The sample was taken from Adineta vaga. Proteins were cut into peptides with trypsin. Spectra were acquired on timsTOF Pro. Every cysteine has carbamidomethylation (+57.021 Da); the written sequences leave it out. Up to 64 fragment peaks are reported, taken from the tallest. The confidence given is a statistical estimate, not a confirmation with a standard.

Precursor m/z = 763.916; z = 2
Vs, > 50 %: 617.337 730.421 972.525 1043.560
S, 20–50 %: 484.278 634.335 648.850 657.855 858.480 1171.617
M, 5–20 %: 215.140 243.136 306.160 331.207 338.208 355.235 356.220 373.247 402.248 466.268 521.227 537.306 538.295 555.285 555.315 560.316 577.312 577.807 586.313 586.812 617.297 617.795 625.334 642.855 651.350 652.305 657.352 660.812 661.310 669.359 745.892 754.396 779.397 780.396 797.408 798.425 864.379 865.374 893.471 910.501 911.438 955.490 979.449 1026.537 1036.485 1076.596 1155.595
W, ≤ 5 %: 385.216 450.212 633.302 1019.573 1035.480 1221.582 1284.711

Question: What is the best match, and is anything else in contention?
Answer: {"ELLQANQLGGTAGVR": "99%"}

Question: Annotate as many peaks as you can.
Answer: 331.207 = y3+ +GVR, 402.248 = y4+ +A, 560.316 = y6+ +GT, 617.337 = y7+ +G, 730.421 = y8+ +L, 858.480 = y9+ +Q, 972.525 = y10+ +N, 1043.560 = y11+ +A, 1171.617 = y12+ +Q, 586.313 = y12++, 1284.711 = y13+ +L, 642.855 = y13++, 243.136 = b2+ +EL, 356.220 = b3+ +L, 484.278 = b4+ +Q, 555.315 = b5+ +A, 669.359 = b6+ +N, 910.501 = b8+ +QL, 385.216 = y4-NH3+, 955.490 = y10-NH3+, 1026.537 = y11-NH3+, 577.312 = y12-H2O++, 338.208 = b3-H2O+, 466.268 = b4-H2O+, 537.306 = b5-H2O+, 651.350 = b6-H2O+, 780.396 = b7-NH3+, 893.471 = b8-NH3+, 215.140 = a2+, 355.235 = internal LLQ, 586.812 = y12++ isotope

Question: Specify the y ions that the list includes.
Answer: y3, y4, y6, y7, y8, y9, y10, y11, y12 and y13.

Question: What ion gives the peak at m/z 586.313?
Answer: m/z 586.313, ion y12++, the last 12 residues (QANQLGGTAGVR), charge 2+.